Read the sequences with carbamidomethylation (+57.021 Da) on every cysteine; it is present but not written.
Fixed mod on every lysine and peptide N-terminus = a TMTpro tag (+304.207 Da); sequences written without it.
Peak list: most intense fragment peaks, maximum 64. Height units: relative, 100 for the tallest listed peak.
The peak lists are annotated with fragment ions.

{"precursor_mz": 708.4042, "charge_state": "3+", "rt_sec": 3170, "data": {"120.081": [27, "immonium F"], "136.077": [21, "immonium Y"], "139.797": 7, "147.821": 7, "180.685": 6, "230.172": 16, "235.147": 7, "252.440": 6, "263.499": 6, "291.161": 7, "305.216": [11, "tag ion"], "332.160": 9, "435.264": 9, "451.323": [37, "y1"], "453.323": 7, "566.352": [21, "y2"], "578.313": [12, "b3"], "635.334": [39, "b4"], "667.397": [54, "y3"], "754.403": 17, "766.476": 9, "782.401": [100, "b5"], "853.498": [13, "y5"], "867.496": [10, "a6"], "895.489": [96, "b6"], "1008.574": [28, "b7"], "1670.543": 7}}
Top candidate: TGDGFLIVYSVTDK
Confidence: high
Alternatives: nothing close
Modifications: only the fixed ones | Chemical formula: C85[13C]14H157N17[15N]4O29 | Calculated mass: 2122.1807 Da | Precursor mass error: +4.7 ppm | Share of listed intensity explained: 80% | Species: Mus musculus | Neutral mass: 2122.191 Da | Residues the ladder does not order: T1-D3, V8-Y9, S10-V11

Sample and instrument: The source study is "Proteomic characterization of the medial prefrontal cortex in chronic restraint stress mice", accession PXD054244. Source organism: Mus musculus. Conditions of this sample: material: medial prefrontal cortex. Peptides were produced with trypsin as the protease. Recorded on Orbitrap Fusion Lumos.